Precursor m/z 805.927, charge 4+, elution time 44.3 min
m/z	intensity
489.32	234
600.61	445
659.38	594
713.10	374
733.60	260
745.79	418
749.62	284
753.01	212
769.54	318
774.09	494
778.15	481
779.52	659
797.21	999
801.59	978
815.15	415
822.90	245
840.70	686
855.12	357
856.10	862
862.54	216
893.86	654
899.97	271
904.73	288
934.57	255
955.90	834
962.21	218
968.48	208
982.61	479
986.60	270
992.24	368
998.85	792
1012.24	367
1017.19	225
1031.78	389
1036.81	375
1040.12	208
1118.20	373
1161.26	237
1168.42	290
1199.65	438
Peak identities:
659.38 y7
713.10 y14^2
745.79 y22^3
779.52 y23^3
797.21 y16^2
801.59 parent-18^4
815.15 b14^2
840.70 y17^2
856.10 y25^3
893.86 y26^3
904.73 y18^2
955.90 y27^3
968.48 b8-18
986.60 b8
998.85 y28^3
1036.81 y29^3
1118.20 y22^2
1161.26 b21^2
1168.42 y23^2
1199.65 y12
Call: INEWLTKTPENSKSPAPKPSDLKPGDVSGK
Posterior probability: 0.90
Could also be: nothing close
Modifications: none
Elemental formula: C142H230N38O47
Share of listed intensity explained: 63%
Organism: Pogona vitticeps
Precursor neutral mass: 3219.679 Da

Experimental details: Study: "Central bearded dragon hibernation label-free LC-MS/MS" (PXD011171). The sample material stems from Pogona vitticeps. The digest was prepared with trypsin. Acquisition instrument: Orbitrap Fusion Lumos. Fragment tolerance: 0.5 m/z.